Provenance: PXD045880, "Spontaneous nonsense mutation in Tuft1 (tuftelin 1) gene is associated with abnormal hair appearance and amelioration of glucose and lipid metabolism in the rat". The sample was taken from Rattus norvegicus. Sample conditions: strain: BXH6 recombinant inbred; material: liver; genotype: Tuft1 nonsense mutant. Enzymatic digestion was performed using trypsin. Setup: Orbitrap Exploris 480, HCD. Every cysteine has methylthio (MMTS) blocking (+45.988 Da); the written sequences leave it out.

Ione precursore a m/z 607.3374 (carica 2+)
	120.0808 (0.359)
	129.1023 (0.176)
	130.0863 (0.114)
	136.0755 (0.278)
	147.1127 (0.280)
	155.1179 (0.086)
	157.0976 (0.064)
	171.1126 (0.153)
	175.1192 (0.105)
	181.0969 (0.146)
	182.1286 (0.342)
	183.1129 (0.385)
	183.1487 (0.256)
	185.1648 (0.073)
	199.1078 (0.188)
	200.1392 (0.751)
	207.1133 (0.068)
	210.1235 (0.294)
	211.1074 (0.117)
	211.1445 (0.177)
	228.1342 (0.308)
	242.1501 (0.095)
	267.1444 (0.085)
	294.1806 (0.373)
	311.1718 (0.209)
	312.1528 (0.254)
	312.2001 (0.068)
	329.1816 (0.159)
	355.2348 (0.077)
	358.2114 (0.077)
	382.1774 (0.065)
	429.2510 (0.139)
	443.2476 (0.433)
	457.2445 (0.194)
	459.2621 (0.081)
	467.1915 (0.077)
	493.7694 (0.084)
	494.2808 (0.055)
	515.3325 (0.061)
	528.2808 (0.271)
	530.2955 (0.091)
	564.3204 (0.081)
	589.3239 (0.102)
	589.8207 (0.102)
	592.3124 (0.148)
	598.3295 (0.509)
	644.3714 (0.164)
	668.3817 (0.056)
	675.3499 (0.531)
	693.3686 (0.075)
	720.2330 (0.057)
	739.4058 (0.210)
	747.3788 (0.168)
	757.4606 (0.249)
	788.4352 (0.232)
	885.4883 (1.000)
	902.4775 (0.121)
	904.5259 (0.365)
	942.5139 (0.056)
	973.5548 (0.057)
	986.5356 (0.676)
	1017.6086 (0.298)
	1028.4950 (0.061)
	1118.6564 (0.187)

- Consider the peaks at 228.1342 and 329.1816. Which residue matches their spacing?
  The match is threonine (T): gap 101.0474, residue mass 101.0477.

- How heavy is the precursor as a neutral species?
  The value is 1212.660 Da, the product of (m/z − 1.00728) and 2.

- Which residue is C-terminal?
  That is lysine (K).

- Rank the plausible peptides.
  QVTPLFAYFK
Certainty: very high, 99%

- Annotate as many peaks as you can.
  imm F	120.08
y1-H2O	129.10
y1-NH3	130.09
imm Y	136.08
y1	147.11
internal TP-CO	171.11
internal TP-H2O	181.10
internal PL-CO	183.15
internal TP	199.11
a2	200.14
b2-H2O	210.12
b2-NH3	211.11
internal PL	211.14
b2	228.13
y2	294.18
b3-H2O	311.17
b3-NH3	312.15
b3	329.18
internal PLF	358.21
internal FAY	382.18
internal PLFA	429.25
y7++	443.25
y3	457.24
internal TPLF	459.26
y8++	493.77
y4	528.28
internal PLFAY	592.31
p-H2O++	598.33
b6-H2O	668.38
y5	675.35
y6	788.44
y7	885.49
b8-H2O	902.48
y8	986.54

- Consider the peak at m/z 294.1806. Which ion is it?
  The peak at m/z 294.1806 is assigned to y2, which represents the last 2 residues (FK), charge 1+.

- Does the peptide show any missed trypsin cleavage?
  Zero.

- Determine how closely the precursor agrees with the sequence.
  The m/z should be 607.3344 in theory, so the error is +4.9 ppm.